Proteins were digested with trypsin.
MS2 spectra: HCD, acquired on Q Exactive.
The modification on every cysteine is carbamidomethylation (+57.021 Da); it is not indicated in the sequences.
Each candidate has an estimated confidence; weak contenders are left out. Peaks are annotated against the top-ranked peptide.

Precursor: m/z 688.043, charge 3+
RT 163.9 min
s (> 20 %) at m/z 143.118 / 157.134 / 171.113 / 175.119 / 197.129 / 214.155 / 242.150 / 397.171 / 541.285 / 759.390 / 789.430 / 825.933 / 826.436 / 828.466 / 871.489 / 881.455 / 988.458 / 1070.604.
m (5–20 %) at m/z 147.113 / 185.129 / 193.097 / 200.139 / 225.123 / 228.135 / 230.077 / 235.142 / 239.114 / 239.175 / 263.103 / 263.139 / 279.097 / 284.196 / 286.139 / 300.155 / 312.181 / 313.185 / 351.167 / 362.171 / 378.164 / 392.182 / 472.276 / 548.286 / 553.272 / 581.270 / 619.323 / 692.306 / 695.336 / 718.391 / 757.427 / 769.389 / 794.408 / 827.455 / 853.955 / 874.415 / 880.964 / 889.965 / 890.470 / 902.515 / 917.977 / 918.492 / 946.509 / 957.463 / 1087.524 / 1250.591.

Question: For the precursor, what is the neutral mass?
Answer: (m/z − 1.00728) × 3 = 2061.107 Da.

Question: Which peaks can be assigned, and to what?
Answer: 175.12 [y1], 548.29 [y4], 619.32 [y5], 718.39 [y6], 789.43 [y7], 902.52 [y8], 1070.60 [y10], 769.39 [y14++], 825.93 [y15++], 889.97 [y16++], 946.51 [y17++], 171.11 [b2], 284.20 [b3], 880.96 [y16-H2O++], 881.46 [y16-NH3++], 143.12 [a2], 242.15 [internal AVA], 300.16 [internal VAE], 313.19 [internal AIQ], 826.44 [y15++ 13C], 890.47 [y16++ 13C]

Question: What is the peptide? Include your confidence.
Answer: VAIQLNDTHPAIAVAELMR, very strong

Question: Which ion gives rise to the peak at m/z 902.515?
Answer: The ion y8 gives the peak at m/z 902.515; it corresponds to the last 8 residues (IAVAELMR), charge 1+.